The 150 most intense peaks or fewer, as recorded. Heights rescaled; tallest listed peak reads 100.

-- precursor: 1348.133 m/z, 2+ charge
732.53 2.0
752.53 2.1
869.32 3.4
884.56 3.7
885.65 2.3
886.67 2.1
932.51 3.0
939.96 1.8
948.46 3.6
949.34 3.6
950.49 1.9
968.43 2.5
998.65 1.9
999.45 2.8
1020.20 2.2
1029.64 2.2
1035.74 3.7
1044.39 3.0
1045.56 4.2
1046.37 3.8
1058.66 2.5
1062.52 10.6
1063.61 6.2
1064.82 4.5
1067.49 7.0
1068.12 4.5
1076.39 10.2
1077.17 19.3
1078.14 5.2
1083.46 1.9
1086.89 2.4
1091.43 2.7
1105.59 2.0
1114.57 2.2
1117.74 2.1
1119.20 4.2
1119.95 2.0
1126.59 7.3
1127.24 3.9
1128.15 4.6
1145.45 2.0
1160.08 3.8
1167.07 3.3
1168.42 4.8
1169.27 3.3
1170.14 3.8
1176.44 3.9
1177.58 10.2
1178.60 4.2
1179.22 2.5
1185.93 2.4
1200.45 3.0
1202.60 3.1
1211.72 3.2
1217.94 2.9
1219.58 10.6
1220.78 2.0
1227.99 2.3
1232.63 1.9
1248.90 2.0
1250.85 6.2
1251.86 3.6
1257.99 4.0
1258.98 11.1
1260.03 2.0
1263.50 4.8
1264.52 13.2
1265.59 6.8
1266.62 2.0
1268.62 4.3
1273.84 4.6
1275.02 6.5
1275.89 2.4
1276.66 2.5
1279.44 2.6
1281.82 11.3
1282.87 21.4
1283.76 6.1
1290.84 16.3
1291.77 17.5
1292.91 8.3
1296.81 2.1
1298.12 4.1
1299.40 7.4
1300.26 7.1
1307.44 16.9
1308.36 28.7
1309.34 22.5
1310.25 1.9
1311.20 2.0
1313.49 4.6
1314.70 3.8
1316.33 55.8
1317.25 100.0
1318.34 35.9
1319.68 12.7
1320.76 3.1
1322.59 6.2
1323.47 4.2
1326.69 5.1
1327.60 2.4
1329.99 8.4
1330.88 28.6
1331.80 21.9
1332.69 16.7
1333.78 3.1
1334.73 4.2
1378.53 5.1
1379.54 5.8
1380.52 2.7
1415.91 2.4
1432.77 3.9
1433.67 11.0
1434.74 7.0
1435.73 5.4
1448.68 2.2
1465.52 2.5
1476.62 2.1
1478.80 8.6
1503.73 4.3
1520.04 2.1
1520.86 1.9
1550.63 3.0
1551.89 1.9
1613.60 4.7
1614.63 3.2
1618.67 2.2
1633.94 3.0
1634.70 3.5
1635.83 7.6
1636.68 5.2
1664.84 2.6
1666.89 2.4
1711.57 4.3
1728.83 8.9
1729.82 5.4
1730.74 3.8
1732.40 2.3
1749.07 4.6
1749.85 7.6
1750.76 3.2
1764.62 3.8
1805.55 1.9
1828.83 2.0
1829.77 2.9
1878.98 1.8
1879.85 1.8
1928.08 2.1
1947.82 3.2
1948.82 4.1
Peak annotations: 948.46 y8, 1062.52 y9 +N, 1176.44 y10 +N, 1263.50 y11 +S, 1476.62 y13 +VN, 1076.39 y19++, 1290.84 y23++, 869.32 b8, 968.43 b9 +V, 1219.58 b11 +NH, 1432.77 b13 +VN, 1281.82 y23-H2O++, 1202.60 b11-NH3, 1063.61 y9 isotope, 1220.78 b11 isotope
Suggested sequence: DQVTTPQVVNHVNSNNQAQQM(ox)AQK
Confidence in the match: 0.90
Could also be: n/a
Mods: oxidation on M21
Calculated monoisotopic mass: 2694.2780 Da
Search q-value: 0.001
Order not fixed by the main ion series: Q2-T5, P6-V8, N10-H11, V12-N13, Q17-K24

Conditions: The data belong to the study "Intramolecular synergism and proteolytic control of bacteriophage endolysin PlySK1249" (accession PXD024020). Species listed for the study: Streptococcus agalactiae FSL S3-026 and Streptococcus dysgalactiae subsp. equisimilis SK1249. Proteins were subjected to digestion with trypsin. The fragment scans are low resolution (about ±0.5 m/z).